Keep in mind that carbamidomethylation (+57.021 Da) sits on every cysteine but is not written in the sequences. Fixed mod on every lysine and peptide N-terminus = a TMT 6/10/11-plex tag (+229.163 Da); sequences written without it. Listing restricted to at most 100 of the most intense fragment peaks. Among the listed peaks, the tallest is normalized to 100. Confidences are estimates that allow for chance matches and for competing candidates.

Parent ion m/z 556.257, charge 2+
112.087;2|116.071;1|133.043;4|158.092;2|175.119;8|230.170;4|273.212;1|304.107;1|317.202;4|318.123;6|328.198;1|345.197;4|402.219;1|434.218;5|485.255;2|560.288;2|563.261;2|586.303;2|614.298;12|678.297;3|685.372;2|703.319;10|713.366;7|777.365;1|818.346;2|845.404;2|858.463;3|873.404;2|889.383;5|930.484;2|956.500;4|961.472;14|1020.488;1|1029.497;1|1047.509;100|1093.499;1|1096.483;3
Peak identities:
y1 +R: 175.119
y3 +VC: 434.218
y4 +E: 563.261
b1 +D: 345.197
b2 +G: 402.219
b4 +M(+15.99)E: 678.297
b5 +V: 777.365
y1-17: 158.092
y2-17: 318.123
y6-64: 703.319
b3-64: 485.255
b4-64: 614.298
b5-64: 713.366
a1: 317.202
immonium R-17: 112.087
immonium C(cam): 133.043
whole tag: 230.170
Candidates, best first:
  DGM(+15.99)EVCR: 0.99
Molecular formula: C40[13C]4H75N12[15N]O16S2
Theoretical neutral mass: 1110.5001 Da
Share of listed intensity explained: 34%
Observed mass: 1110.499 Da
Residues the ladder does not order: none

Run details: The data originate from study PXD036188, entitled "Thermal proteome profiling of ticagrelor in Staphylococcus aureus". This sample is of Staphylococcus aureus origin. Sample details: tmt mix: ticagrelor doses and temperatures (2D thermal proteome profiling). Proteins were subjected to digestion with trypsin. The measurements were made on Q Exactive.